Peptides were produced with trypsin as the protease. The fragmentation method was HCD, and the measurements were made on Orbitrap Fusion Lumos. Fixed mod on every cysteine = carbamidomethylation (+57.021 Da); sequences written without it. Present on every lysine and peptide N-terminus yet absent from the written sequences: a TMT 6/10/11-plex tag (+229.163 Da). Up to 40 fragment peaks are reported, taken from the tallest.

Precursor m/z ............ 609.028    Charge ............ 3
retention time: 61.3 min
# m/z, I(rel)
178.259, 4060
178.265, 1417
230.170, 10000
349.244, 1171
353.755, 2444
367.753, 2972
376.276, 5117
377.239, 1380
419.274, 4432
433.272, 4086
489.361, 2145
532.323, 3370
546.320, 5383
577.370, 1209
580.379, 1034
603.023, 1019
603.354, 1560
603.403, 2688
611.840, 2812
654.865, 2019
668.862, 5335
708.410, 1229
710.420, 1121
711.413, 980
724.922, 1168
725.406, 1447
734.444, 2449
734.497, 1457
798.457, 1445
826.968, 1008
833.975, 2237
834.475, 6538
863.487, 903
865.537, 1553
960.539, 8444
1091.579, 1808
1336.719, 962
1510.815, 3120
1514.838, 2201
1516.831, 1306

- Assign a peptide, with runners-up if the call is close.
    FKMPEMNIK [very high]

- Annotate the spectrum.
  {"230.170": "intact tag", "349.244": "a1", "367.753": "b2 2+", "376.276": "y1", "377.239": "b1", "433.272": "b3 2+", "489.361": "y2", "546.320": "b5 2+", "603.023": "parent-H2O 3+", "603.354": "parent-NH3 3+", "603.403": "y3", "611.840": "b6 2+", "668.862": "b7 2+", "724.922": "y8 2+", "725.406": "b8 2+", "734.444": "y4", "734.497": "b2", "863.487": "y5", "865.537": "b3", "960.539": "y6", "1091.579": "y7", "1336.719": "b7"}

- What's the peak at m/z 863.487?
  At m/z 863.487: y5, corresponding to the last 5 residues (EMNIK), charge 1+.

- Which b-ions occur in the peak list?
  b1, b2, b3, b5, b6, b7 and b8.

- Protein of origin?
  Neuroblast differentiation-associated protein AHNAK isoform X20 (Ahnak, A0A9J7GVT0), residues 1311 to 1319; number of other genes with the same peptide: 1.